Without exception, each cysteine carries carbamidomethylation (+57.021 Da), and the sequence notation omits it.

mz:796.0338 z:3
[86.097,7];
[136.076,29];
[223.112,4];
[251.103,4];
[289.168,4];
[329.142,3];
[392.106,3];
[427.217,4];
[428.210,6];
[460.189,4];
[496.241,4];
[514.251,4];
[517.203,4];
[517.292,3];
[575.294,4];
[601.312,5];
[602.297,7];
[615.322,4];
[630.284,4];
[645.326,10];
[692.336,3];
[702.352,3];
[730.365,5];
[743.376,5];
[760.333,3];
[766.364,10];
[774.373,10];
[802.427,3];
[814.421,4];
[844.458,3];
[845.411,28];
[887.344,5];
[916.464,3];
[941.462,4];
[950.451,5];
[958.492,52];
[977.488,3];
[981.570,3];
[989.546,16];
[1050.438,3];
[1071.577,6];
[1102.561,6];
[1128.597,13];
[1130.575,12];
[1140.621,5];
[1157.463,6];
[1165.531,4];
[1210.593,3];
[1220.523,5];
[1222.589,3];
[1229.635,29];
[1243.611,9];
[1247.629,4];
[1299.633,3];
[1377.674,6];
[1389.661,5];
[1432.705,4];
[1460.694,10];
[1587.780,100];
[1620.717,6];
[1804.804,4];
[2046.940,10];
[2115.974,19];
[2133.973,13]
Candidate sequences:
1) VDNVFGDRNLVCACPSIESYA | 70%
2) VDNVFGDRNLVCACPSLESYA | 25%
Mass alone cannot separate the I and L versions.
Peak labels for the leading candidate:
[86.097,7] <imm(L/I)>;
[136.076,29] <imm(Y)>;
[223.112,4] <?>;
[251.103,4] <?>;
[289.168,4] <?>;
[329.142,3] <b3>;
[392.106,3] <int. CAC>;
[427.217,4] <int. PSIE>;
[428.210,6] <b4>;
[460.189,4] <?>;
[496.241,4] <?>;
[514.251,4] <int. PSIES>;
[517.203,4] <?>;
[517.292,3] <?>;
[575.294,4] <?>;
[601.312,5] <?>;
[602.297,7] <?>;
[615.322,4] <b11^2>;
[630.284,4] <?>;
[645.326,10] <?>;
[692.336,3] <?>;
[702.352,3] <?>;
[730.365,5] <?>;
[743.376,5] <?>;
[760.333,3] <?>;
[766.364,10] <y7>;
[774.373,10] <?>;
[802.427,3] <?>;
[814.421,4] <?>;
[844.458,3] <?>;
[845.411,28] <?>;
[887.344,5] <?>;
[916.464,3] <?>;
[941.462,4] <?>;
[950.451,5] <b17-H2O^2>;
[958.492,52] <?>;
[977.488,3] <?>;
[981.570,3] <?>;
[989.546,16] <?>;
[1050.438,3] <?>;
[1071.577,6] <?>;
[1102.561,6] <a10>;
[1128.597,13] <?>;
[1130.575,12] <b10>;
[1140.621,5] <?>;
[1157.463,6] <y10>;
[1165.531,4] <?>;
[1210.593,3] <?>;
[1220.523,5] <?>;
[1222.589,3] <?>;
[1229.635,29] <b11>;
[1243.611,9] <?>;
[1247.629,4] <?>;
[1299.633,3] <?>;
[1377.674,6] <?>;
[1389.661,5] <b12>;
[1432.705,4] <a13>;
[1460.694,10] <b13>;
[1587.780,100] <?>;
[1620.717,6] <b14>;
[1804.804,4] <b16>;
[2046.940,10] <b18>;
[2115.974,19] <b19-H2O>;
[2133.973,13] <b19>

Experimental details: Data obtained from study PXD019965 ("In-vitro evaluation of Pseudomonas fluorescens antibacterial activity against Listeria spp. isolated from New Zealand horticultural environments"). The sample was taken from Pseudomonas fluorescens. Sample details: material: cells; medium: BHI broth; time: 24 h growth; extract: whole-cell lysate, tryptic digest. Digested with trypsin. MS/MS acquired on TripleTOF 6600.